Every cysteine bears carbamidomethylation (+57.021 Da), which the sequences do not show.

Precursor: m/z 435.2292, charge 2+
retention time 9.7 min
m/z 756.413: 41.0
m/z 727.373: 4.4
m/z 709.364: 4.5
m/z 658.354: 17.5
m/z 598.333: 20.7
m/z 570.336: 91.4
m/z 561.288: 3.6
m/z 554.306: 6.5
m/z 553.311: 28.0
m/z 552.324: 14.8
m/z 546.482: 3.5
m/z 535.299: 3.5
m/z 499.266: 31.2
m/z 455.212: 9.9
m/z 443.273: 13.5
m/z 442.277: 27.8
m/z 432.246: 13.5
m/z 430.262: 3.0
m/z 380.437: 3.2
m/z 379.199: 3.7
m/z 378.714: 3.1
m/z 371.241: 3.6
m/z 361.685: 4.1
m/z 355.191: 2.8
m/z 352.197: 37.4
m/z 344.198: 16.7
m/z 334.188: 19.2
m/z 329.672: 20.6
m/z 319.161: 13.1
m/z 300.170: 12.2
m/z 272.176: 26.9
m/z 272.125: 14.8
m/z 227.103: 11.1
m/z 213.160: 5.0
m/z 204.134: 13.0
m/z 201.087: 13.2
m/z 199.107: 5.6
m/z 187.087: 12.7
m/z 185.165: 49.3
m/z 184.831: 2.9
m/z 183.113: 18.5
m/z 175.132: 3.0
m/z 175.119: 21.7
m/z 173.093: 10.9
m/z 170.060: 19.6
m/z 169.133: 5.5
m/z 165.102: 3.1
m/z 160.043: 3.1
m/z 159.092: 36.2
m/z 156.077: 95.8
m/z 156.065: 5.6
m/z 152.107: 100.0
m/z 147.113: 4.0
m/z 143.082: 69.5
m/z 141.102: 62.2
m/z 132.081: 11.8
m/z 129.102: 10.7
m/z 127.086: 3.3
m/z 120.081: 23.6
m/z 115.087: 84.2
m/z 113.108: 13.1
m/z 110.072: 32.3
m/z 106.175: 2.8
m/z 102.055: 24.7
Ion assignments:
156.077: y1+ +H
352.197: y2+ +K[Crotonyl]
499.266: y3+ +F
598.333: y4+ +V
727.373: y5+ +E
143.082: b2+ +AA
272.125: b3+ +E
334.188: y2-H2O+
709.364: y5-H2O+
355.191: y5-H2O++
115.087: a2+
102.055: imm(E)
110.072: imm(H)
120.081: imm(F)
Interpretation: AAEVFK[Crotonyl]H (highly likely, 90%)
PTMs: crotonylation on K6
Chemical formula: C41H60N10O11
Error: -0.5 ppm
Share of listed intensity explained: 36%
Cleavages seen: 5 of 6
Species: Escherichia coli
Termini: one end was not made by the enzyme
Order not fixed by the main ion series: none

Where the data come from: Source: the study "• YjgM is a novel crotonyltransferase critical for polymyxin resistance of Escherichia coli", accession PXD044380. Origin (species): Escherichia coli. Conditions of this sample: material: whole-cell protein; genotype: wild type; extract: crotonyl-lysine peptide enrichment. The digesting enzyme was trypsin. Fragmentation: HCD; instrument: Q Exactive.